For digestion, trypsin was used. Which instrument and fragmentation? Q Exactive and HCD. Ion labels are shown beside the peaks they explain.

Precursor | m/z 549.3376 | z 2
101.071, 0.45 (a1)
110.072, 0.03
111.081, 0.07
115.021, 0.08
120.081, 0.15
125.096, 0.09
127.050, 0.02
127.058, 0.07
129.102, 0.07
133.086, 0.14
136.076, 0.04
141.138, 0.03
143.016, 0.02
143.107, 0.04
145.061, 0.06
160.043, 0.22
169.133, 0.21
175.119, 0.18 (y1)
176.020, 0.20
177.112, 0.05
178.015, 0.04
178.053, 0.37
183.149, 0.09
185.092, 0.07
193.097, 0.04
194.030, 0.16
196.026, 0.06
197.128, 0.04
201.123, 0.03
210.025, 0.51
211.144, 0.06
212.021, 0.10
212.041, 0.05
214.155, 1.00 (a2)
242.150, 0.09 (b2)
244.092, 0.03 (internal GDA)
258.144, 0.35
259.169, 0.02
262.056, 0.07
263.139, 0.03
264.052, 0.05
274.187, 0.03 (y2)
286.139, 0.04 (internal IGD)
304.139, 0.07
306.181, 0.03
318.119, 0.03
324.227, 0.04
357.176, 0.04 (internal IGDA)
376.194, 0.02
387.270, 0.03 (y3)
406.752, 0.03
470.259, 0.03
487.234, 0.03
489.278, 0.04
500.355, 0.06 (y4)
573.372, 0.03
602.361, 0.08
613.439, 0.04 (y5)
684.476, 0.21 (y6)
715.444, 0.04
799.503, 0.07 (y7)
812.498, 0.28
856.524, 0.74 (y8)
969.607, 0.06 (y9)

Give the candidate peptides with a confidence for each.
[Carbamidomethyl]-AIGDALLLVR (confidence 85%) / something unlisted (confidence 15%)

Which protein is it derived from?
VWFA domain-containing protein (A0A1I8JFZ9), residues 44 to 53; number of other genes with the same peptide: 9.

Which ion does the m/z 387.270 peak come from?
Peak at m/z 387.270, assigned y3: the last 3 residues (LVR), charge 1+.

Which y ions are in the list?
y1, y2, y3, y4, y5, y6, y7, y8 and y9.

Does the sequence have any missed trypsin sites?
No site was missed.